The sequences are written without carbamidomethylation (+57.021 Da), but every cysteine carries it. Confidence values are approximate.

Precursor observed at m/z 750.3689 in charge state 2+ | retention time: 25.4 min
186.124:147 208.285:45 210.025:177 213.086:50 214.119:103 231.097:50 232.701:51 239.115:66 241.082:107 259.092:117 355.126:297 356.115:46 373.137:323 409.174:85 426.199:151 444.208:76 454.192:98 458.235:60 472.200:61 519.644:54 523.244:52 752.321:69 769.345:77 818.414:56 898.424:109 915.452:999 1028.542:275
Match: EENVLPTNNLNDK (strong)
PTMs: none
Theoretical neutral mass: 1498.7264 Da
Error: -2.1 ppm
Intensity explained: 77%
Bonds covered: 5 of 12
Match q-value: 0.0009
Residues whose order the peaks leave open: T7-K13
Peak identities: 915.45 -> y(8) | 373.14 -> b(3) | 355.13 -> b(3)-H2O | 1028.54 -> y(9) | 186.12 -> int. NV-CO | 259.09 -> b(2) | 898.42 -> y(8)-NH3 | 241.08 -> b(2)-H2O | 214.12 -> int. NV | 454.19 -> b(4)-H2O | 444.21 -> a(4) | 472.20 -> b(4) | 458.24 -> y(8)²⁺ | 818.41 -> y(7) | 231.10 -> a(2) | 356.12 -> b(3)-NH3

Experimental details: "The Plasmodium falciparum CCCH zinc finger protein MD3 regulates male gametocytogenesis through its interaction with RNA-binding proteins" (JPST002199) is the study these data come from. Recorded for this sample: organism: Plasmodium falciparum. Peptides were produced with trypsin as the protease. Peptides were fragmented with HCD.